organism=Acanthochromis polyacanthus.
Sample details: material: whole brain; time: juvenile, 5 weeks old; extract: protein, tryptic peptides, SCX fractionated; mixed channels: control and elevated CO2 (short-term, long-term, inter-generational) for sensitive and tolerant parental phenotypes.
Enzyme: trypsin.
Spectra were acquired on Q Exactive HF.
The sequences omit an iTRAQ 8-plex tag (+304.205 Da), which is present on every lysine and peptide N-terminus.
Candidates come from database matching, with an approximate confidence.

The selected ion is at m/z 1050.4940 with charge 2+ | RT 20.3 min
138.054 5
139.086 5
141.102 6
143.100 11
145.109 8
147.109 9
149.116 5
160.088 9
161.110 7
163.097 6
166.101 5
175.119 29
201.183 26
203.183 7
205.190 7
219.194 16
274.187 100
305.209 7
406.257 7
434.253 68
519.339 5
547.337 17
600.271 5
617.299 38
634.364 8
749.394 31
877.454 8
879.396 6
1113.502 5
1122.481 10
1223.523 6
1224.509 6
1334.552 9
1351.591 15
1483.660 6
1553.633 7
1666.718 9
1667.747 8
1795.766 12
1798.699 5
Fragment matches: 175.119 -> y(1) +R; 274.187 -> y(2) +V; 617.299 -> y(5) +NND; 879.396 -> y(7) +FD; 1122.481 -> y(10) +GGE; 1223.523 -> y(11) +T; 1351.591 -> y(12) +Q; 1553.633 -> y(14) +SD; 1666.718 -> y(15) +L; 434.253 -> b(1) +E; 547.337 -> b(2) +L; 634.364 -> b(3) +S; 749.394 -> b(4) +D; 877.454 -> b(5) +Q; 1483.660 -> b(11); 600.271 -> y(5)-NH3; 1334.552 -> y(12)-NH3; 406.257 -> a(1); 519.339 -> a(2); 305.209 -> whole tag
Possible peptides: {"ELSDQTGGEFDNNDVR": 0.99}
PTMs: only the fixed ones | Molecular formula: C79[13C]7H134N25[15N]O35 | Calculated monoisotopic mass: 2098.9710 Da | Mass error: +1.2 ppm | Backbone bonds with an ion: 10 of 15 | Residues whose order the peaks leave open: G7-E9, F10-D11, N12-D14